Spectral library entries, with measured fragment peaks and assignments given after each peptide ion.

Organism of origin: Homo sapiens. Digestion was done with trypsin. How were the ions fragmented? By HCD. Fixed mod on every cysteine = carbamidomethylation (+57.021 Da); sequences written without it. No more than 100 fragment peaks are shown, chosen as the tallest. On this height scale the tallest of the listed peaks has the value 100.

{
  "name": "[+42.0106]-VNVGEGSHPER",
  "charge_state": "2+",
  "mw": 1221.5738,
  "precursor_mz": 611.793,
  "mz_array": [1216.204, 1093.459, 1092.473, 1081.504, 1011.452, 1003.533, 977.446, 967.462, 902.470, 878.382, 868.392, 859.894, 857.289, 851.370, 850.381, 811.370, 799.880, 795.384, 794.383, 786.381, 711.407, 682.327, 675.848, 645.375, 625.305, 603.282, 602.793, 594.273, 580.264, 579.779, 579.289, 552.860, 541.254, 538.278, 534.083, 524.232, 518.073, 484.234, 434.700, 421.111, 412.217, 401.215, 395.192, 355.198, 341.667, 327.201, 317.513, 310.177, 305.291, 298.142, 270.104, 268.902, 258.939, 256.130, 241.201, 239.105, 238.119, 235.506, 228.134, 227.103, 219.080, 214.120, 210.124, 199.107, 197.092, 193.098, 191.085, 186.125, 182.129, 181.753, 175.119, 170.433, 169.098, 158.957, 155.082, 147.114, 147.059, 133.043, 130.086, 129.103, 129.067, 127.086, 122.794, 114.091, 112.636, 110.071, 104.973, 103.741, 102.055],
  "intensity_array": [2, 4, 14, 22, 2, 4, 5, 47, 4, 4, 100, 4, 2, 5, 5, 16, 2, 3, 2, 2, 2, 36, 2, 2, 6, 10, 4, 3, 2, 4, 7, 1, 4, 8, 1, 4, 2, 7, 10, 1, 4, 30, 4, 9, 4, 2, 1, 4, 1, 3, 2, 2, 1, 72, 1, 5, 14, 1, 7, 4, 6, 2, 7, 3, 6, 2, 7, 4, 2, 2, 6, 2, 10, 1, 2, 2, 3, 2, 2, 3, 4, 3, 2, 49, 2, 8, 1, 1, 2],
  "ion": ["", "", "", "y10", "", "", "", "y9", "", "", "y8", "", "", "y8-NH3", "y8-H2O", "y7", "", "", "", "", "", "y6", "", "", "y5", "parent-NH3^2+", "parent-H2O^2+", "", "", "", "", "", "", "y4", "", "b5-NH3", "", "y9^2+", "y8^2+", "", "b4", "y3", "b4-NH3", "b3", "y6^2+", "a3", "", "", "", "", "", "", "", "b2", "", "b2-NH3", "b2-H2O", "", "a2", "internal PE", "", "internal NV", "", "internal PE-CO", "", "", "", "internal NV-CO", "", "", "y1", "", "", "", "", "", "", "", "", "", "", "", "", "a1", "", "imm. H", "", "", "imm. E"]
}
Estimated confidence: 99%

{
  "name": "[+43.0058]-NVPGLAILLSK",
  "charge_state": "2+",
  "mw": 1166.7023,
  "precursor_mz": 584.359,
  "mz_array": [911.591, 889.456, 885.515, 865.501, 845.473, 814.541, 788.404, 772.426, 757.511, 722.395, 698.435, 678.443, 644.427, 621.353, 579.380, 576.438, 573.395, 566.366, 565.370, 561.372, 547.355, 537.377, 460.313, 460.135, 456.300, 452.286, 446.326, 439.717, 430.330, 427.221, 424.294, 422.242, 418.295, 416.316, 416.263, 415.243, 413.236, 412.319, 411.296, 405.228, 404.230, 398.304, 394.310, 380.294, 355.231, 354.277, 347.228, 340.718, 339.203, 331.713, 311.208, 298.213, 297.058, 284.160, 269.117, 268.165, 257.124, 256.164, 251.105, 246.243, 242.151, 240.171, 234.144, 229.128, 225.127, 225.104, 221.683, 221.656, 216.135, 212.102, 201.124, 197.129, 186.123, 185.164, 185.092, 175.119, 173.128, 172.109, 169.134, 169.096, 168.069, 159.091, 158.056, 157.133, 155.081, 147.113, 143.117, 141.102, 139.021, 136.076, 130.086, 130.061, 129.102, 127.087, 120.081, 115.051, 112.076, 110.071, 102.055, 101.071],
  "intensity_array": [28, 3, 5, 3, 8, 11, 2, 3, 2, 8, 6, 3, 8, 2, 2, 2, 3, 7, 22, 9, 2, 6, 12, 3, 18, 17, 2, 2, 23, 6, 3, 7, 8, 32, 2, 3, 3, 14, 2, 9, 2, 18, 18, 15, 2, 2, 5, 10, 18, 6, 3, 3, 2, 2, 9, 15, 12, 2, 7, 7, 3, 2, 13, 6, 36, 2, 5, 3, 2, 3, 2, 2, 3, 2, 5, 9, 2, 2, 2, 2, 12, 2, 100, 2, 16, 10, 2, 2, 2, 6, 3, 13, 14, 3, 24, 44, 2, 7, 11, 2],
  "ion": ["y9", "", "", "", "", "y8", "", "", "y7", "", "", "", "y6", "", "", "", "y5", "", "internal PGLAIL", "", "", "", "y4", "", "y9^2+", "internal PGLAI", "", "", "", "", "", "", "", "", "", "", "", "", "internal LAIL", "", "", "", "", "", "internal GLAI", "", "y3", "", "internal PGLA", "", "", "internal LAI", "", "", "", "internal PGL", "b2", "", "", "", "internal GLA", "", "y2", "a2", "", "", "", "", "y2-H2O", "", "", "", "", "", "", "", "", "", "", "", "", "", "b1", "", "", "y1", "", "", "", "", "y1-NH3", "a1", "y1-H2O", "", "", "", "", "", "", ""]
}
Estimated confidence: 99%